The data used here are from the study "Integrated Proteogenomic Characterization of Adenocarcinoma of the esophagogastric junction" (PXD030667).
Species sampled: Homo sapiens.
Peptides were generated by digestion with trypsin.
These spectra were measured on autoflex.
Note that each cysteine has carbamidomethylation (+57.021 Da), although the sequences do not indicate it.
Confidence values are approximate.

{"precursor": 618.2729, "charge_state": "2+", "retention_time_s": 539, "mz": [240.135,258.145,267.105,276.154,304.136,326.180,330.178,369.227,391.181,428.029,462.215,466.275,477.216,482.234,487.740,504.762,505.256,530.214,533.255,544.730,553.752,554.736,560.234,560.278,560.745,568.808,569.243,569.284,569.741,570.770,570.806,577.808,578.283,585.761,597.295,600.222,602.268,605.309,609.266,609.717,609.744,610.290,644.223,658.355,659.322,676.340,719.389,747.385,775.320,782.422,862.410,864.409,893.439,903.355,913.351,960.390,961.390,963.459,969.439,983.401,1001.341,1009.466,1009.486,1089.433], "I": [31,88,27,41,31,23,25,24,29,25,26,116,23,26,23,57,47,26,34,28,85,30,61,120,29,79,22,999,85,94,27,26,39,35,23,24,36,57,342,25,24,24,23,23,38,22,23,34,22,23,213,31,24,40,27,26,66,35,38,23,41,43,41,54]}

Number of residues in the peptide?
It has 10 residues.

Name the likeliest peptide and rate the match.
EHRLS(+79.97)AADEK [99%]

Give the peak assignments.
569.284 (prec-H3PO4^2) | 609.266 (prec-H2O^2) | 862.410 (b(8)-H3PO4) | 258.145 (y(2)-H2O) | 553.752 (y(9)^2) | 504.762 (y(9)-H3PO4^2) | 605.309 (b(5)-H3PO4) | 1089.433 (b(9)) | 276.154 (y(2)) | 969.439 (y(8)) | 533.255 (y(5)) | 747.385 (b(7)-H3PO4) | 391.181 (y(3)) | 267.105 (b(2)) | 960.390 (b(8)) | 462.215 (y(4))

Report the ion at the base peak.
The ion observed at m/z 569.284 is prec-H3PO4^2. It represents the whole peptide after loss of phosphoric acid.

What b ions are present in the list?
b2, b8 and b9.